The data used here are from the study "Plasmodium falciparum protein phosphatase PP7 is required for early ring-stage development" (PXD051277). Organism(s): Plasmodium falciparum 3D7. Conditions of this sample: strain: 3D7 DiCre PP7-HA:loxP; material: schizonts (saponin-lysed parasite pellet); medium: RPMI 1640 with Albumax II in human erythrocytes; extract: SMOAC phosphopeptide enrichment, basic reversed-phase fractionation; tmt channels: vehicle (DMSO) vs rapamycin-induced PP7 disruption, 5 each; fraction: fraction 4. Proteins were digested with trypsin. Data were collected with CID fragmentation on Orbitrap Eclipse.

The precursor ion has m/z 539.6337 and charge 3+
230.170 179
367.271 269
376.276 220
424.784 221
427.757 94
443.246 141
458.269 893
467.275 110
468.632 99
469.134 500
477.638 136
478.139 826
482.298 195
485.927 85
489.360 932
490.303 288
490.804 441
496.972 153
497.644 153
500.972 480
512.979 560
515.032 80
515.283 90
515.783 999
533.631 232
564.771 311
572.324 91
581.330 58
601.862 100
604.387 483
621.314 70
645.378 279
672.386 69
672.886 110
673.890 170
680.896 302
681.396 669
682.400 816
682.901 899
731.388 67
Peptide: [+229.1629]-SGS[+79.9663]K[+229.1629]DDIK[+229.1629] [80%]; alternatively [+229.1629]-S[+79.9663]GSK[+229.1629]DDIK[+229.1629] [20%]
Source protein: Acyl-CoA synthetase (PF3D7_1200700, Q8I638)
Organism: Plasmodium falciparum
Interpreted peaks (best match):
230.170 179 intact tag
367.271 269 none
376.276 220 y1
424.784 221 none
427.757 94 none
443.246 141 b3-98
458.269 893 b5-98^2
467.275 110 none
468.632 99 none
469.134 500 none
477.638 136 none
478.139 826 none
482.298 195 none
485.927 85 none
489.360 932 y2
490.303 288 none
490.804 441 none
496.972 153 none
497.644 153 none
500.972 480 none
512.979 560 none
515.032 80 none
515.283 90 none
515.783 999 b6-98^2
533.631 232 precursor-18^3
564.771 311 b6^2
572.324 91 b7-98^2
581.330 58 none
601.862 100 y7-98^2
604.387 483 y3
621.314 70 b7^2
645.378 279 none
672.386 69 none
672.886 110 none
673.890 170 none
680.896 302 none
681.396 669 none
682.400 816 none
682.901 899 none
731.388 67 none